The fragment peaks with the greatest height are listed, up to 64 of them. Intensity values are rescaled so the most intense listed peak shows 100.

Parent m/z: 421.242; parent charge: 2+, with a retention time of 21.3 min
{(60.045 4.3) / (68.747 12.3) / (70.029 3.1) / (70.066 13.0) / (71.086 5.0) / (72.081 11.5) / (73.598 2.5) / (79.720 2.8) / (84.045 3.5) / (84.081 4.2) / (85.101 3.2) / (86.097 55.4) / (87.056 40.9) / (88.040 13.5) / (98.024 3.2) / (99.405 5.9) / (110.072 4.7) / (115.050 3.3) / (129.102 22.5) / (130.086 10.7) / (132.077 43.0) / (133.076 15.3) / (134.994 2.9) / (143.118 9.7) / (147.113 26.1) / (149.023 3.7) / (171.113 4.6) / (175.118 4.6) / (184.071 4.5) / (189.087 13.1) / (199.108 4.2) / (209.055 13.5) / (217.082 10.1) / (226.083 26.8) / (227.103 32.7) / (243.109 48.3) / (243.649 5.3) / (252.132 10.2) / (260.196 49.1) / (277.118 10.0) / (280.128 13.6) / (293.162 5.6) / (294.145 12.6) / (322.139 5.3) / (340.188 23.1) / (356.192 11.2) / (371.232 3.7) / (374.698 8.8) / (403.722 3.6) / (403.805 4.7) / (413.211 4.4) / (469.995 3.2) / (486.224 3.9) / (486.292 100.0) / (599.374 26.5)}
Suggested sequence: NQIPEIK (confidence 85%); alternatively none of these (confidence 15%)
Calculated monoisotopic mass: 840.4705 Da; Precursor neutral mass: 840.469 Da; Order not fixed by the main ion series: N1-Q2, P4-E5
Fragment ions:
mz,ion
486.29,y4
86.10,immonium L/I
260.20,y2
243.11,b2
87.06,a1
227.10,internal PE
226.08,b2-NH3
599.37,y5
147.11,y1
340.19,internal IPE
129.10,y1-H2O
70.07,immonium P
356.19,b3
130.09,y1-NH3
243.65,y4 2+
199.11,internal PE-CO
84.08,immonium K-NH3
371.23,y3-H2O
84.05,immonium E-H2O

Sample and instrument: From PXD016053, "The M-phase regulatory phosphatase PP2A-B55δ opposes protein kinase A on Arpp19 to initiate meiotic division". Origin (species): Xenopus laevis. Cleavage enzyme: trypsin. The instrument was Q Exactive Plus.